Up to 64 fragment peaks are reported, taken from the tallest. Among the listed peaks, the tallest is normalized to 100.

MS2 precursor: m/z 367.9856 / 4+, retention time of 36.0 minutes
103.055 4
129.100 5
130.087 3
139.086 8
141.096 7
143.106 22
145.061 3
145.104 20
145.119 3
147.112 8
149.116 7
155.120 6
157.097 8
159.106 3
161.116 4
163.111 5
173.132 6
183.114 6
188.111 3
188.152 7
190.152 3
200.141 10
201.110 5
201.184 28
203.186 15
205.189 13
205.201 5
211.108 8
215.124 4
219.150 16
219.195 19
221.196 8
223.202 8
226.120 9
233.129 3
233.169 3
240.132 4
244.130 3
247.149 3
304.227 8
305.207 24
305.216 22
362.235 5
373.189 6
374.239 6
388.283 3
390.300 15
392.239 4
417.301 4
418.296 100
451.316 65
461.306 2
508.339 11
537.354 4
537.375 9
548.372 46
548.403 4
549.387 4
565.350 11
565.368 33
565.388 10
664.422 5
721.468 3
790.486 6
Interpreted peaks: 451.32 y1 +K[iTRAQ8plex], 548.37 y2 +P, 418.30 b1 +[iTRAQ8plex]-L, 565.37 b2 +F, 664.42 b3 +V, 721.47 b4 +G, 790.49 b5-H2O, 390.30 a1, 537.38 a2, 226.12 int(VGS-H2O), 244.13 int(VGS)
Proposed peptide: [iTRAQ8plex]-LFVGSIPK[iTRAQ8plex]
Certainty: confident, 99%
Cleavages seen: 6 of 7 | Precursor neutral mass: 1467.913 Da | Order taken from the database: S5-I6

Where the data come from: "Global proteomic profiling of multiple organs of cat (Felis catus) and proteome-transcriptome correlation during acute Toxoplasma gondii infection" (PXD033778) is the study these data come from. The sample was obtained from Felis catus. Conditions of this sample: time: 7 days post-infection. Digestion was done with trypsin. These spectra were measured on TripleTOF 5600.